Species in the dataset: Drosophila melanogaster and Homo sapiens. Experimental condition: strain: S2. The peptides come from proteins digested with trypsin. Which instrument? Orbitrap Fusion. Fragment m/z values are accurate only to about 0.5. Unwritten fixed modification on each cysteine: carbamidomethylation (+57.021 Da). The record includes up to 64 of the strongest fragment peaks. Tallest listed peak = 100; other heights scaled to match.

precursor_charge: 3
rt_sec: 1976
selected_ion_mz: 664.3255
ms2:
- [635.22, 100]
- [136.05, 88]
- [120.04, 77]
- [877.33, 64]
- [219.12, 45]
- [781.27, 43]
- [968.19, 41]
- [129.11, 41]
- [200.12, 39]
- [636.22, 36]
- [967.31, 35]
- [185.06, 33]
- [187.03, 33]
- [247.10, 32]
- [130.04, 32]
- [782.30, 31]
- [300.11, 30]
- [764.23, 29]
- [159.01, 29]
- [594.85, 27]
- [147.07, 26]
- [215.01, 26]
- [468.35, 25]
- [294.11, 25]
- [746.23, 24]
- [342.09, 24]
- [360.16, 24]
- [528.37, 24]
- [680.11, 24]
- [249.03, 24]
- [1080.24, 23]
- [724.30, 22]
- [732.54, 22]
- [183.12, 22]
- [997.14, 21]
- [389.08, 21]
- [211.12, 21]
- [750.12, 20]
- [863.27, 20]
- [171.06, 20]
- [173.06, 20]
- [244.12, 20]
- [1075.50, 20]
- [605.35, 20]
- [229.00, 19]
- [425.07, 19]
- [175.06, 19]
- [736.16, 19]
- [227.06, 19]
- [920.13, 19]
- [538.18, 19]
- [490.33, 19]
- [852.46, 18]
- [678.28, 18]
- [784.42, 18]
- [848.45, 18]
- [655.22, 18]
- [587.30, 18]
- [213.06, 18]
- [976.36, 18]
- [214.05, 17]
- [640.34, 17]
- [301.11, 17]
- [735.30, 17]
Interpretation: WNYAYSETVIEPLMFK
Chance of being right: 0.99
Lower-ranked matches: none
Elemental formula: C95H135N19O26S
Monoisotopic mass: 1989.9546 Da
Intensity explained: 36%
Bond coverage: 8 of 15
Neutral mass: 1989.955 Da
Order taken from the database: W1-T8
Fragment assignments: 120.04 [imm. F]; 136.05 [imm. Y]; 147.07 [y1]; 159.01 [imm. W]; 213.06 [y3^2]; 294.11 [y2]; 425.07 [y3]; 538.18 [y4]; 594.85 [y10-H2O^2]; 605.35 [b10-H2O^2]; 635.22 [y5]; 636.22 [y5 M+1]; 680.11 [b5-H2O]; 746.23 [y6-H2O]; 764.23 [y6]; 877.33 [y7]; 976.36 [y8]